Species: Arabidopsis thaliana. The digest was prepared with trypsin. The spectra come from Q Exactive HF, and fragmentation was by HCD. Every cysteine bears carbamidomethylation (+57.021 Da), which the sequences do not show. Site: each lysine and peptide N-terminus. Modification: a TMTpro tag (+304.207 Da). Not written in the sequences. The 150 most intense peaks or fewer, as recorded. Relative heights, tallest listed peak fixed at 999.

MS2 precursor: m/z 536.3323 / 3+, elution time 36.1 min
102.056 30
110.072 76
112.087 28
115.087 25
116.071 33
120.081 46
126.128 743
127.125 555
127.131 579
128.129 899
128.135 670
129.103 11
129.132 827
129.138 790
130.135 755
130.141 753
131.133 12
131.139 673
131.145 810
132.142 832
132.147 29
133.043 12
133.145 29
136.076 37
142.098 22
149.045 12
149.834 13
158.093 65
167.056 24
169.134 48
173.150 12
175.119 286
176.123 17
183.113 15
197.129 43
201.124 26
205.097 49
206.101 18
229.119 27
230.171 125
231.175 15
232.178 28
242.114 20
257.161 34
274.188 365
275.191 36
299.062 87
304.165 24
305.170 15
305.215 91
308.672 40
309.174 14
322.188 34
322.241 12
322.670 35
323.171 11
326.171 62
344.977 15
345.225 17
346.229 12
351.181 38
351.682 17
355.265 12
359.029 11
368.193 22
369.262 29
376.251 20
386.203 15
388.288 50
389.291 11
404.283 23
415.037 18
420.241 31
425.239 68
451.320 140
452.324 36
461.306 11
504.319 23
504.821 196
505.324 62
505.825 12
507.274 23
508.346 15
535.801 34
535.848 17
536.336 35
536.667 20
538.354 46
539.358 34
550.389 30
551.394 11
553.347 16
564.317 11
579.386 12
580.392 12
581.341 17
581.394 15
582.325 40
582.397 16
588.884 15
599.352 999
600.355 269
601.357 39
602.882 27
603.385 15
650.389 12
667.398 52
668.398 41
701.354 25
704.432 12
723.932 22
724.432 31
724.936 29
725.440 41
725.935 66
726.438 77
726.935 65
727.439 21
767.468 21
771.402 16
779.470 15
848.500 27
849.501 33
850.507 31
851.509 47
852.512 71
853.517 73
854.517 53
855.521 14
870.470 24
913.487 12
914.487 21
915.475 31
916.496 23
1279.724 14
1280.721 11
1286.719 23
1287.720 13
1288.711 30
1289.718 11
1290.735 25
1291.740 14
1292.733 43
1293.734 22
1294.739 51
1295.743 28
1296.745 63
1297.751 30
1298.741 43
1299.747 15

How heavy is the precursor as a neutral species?
1605.975 Da = 3 × (m/z − 1.00728).

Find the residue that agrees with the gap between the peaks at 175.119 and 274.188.
That is a gap of 99.069, so it matches valine (V) (residue mass 99.068).

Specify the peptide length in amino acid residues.
The peptide has 9 residues.

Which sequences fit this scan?
KVGDPVEVR
How sure: 99%

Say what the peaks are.
599.35 y5, 128.13 tag reporter, 132.14 tag reporter, 129.13 tag reporter, 131.15 tag reporter, 129.14 tag reporter, 130.14 tag reporter, 130.14 tag reporter, 126.13 tag reporter, 131.14 tag reporter, 128.14 tag reporter, 127.13 tag reporter, 127.13 tag reporter, 274.19 y2, 175.12 y1, 600.36 y5 iso1, 504.82 b4^2, 305.22 whole tag, 425.24 PVEV internal, 158.09 y1-NH3, 505.32 b4^2 iso1, 326.17 PVE internal, 667.40 b7^2, 169.13 PV-CO internal, 197.13 PV internal, 582.33 y5-NH3, 601.36 y5 iso2, 275.19 y2 iso1, 257.16 y2-NH3, 102.06 E immonium, 133.15 tag reporter, 369.26 b1^2, 132.15 tag reporter, 112.09 R-NH3 immonium, 229.12 VE internal, 602.88 b6^2, 201.12 VE-CO internal, 870.47 y8, 581.34 y5-H2O, 176.12 y1 iso1, 553.35 b5^2, 771.40 y7, 386.20 y7^2, 603.39 b6^2 iso1, 131.13 tag reporter, 505.83 b4^2 iso2